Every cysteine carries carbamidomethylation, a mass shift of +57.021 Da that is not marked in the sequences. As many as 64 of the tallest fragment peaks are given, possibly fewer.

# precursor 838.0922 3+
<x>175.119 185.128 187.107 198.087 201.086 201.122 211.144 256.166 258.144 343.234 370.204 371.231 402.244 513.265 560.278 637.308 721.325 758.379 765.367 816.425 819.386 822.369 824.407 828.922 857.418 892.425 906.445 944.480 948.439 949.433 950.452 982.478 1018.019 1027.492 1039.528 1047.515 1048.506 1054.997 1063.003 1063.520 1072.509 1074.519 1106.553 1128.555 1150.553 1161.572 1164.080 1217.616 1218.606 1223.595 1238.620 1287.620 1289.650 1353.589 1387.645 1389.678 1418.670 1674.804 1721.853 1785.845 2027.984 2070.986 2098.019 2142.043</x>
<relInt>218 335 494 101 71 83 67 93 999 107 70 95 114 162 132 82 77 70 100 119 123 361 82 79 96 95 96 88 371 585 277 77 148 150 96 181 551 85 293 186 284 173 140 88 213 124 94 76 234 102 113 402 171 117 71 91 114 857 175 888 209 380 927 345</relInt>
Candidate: SVAIANK[Carbamyl]GNEVVHNTITGM[Oxidation]DNIR (90%)
Mods: carbamylation on K7 and oxidation on M19; Mass error: +1.9 ppm; Bond coverage: 11 of 22; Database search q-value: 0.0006; Taxon: Pseudomonas aeruginosa; Measured neutral mass: 2511.255 Da
Matched peaks: b3 at 258.144, y16 at 1785.845, b2 at 187.107, y11 at 1287.620, y18 at 2070.986, y7 at 822.369, y19 at 2142.043, y19-NH3^2 at 1063.003, y1 at 175.119, y10 at 1150.553, b20-NH3^2 at 1047.515, y16-CH4SO at 1721.853, y18-NH3^2 at 1027.492, y3 at 402.244, a4 at 343.234, b4 at 371.231, int. AIA at 256.166, y6 at 721.325, y7-CH4SO at 758.379, int. AIAN at 370.204

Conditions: In terms of species, the sample is from Pseudomonas aeruginosa BWHPSA046. Conditions of this sample: strain: PAO1; material: total cell lysate; extract: streptavidin enrichment of desthiobiotin-clicked proteins. Peptides were produced with trypsin as the protease. The instrument used was Q Exactive Plus. Fragment peaks have been charge-reduced to 1+ wherever their charge could be determined.